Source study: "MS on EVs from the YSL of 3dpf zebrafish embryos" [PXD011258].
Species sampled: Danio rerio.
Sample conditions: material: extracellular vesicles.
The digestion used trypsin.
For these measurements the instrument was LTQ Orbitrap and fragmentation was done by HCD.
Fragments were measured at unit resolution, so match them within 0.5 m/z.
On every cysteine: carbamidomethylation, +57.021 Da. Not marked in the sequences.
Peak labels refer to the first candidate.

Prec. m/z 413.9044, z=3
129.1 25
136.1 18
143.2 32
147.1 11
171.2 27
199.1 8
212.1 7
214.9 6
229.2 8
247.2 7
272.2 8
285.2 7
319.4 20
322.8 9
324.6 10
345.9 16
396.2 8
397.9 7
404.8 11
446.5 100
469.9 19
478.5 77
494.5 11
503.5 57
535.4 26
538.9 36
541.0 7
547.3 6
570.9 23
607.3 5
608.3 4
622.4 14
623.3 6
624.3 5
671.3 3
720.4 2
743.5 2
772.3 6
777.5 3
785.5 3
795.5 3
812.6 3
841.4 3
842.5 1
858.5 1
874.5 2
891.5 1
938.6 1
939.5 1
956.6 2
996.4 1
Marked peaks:
- y2 +PR, 272.2
- y3++ +R, 214.9
- y7, 858.5
- y8++ +P, 478.5
- y8+++, 319.4
- y9++ +N, 535.4
- y10++ +A, 570.9
- b2 +VA, 171.2
- b3 +N, 285.2
- b8, 812.6
- y7-NH3, 841.4
- b8-NH3, 795.5
- b8-H2O++, 397.9
- a2, 143.2
- y7-NH3 M+1, 842.5
Best hit: VANPGLM[Oxidation]IRPR (confidence 98%)
Modifications: oxidation on M7
Monoisotopic mass: 1238.6918 Da
Precursor error: -0.3 ppm
Bonds covered: 6 of 10
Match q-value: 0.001
Source protein: Sodium/potassium-transporting ATPase subunit beta (atp1b3b, Q9DGI4)
Location: 75-85
Taxon: Danio rerio
Observed mass: 1238.691 Da